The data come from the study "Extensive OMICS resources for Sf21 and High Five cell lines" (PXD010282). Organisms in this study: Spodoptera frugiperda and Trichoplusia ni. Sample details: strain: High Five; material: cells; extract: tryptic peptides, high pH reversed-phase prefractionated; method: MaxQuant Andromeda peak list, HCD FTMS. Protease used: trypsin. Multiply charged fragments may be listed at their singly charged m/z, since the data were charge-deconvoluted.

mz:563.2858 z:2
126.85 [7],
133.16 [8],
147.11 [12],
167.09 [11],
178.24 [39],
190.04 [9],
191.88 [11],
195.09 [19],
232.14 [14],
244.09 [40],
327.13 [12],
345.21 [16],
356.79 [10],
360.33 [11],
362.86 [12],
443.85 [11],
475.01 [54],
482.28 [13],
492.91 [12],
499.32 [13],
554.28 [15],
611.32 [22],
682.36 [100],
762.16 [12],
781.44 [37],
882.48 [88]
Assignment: NETVAEHIGR
Match probability: 99%
Next best: n/a
Monoisotopic mass: 1124.5574 Da
Precursor mass error: -0.3 ppm
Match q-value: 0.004
Specificity: one end was not made by the enzyme
Peak annotations: 232.14 is y2, 244.09 is b2, 327.13 is b3-H2O, 482.28 is y4, 554.28 is p-H2O++, 611.32 is y5, 682.36 is y6, 781.44 is y7, 882.48 is y8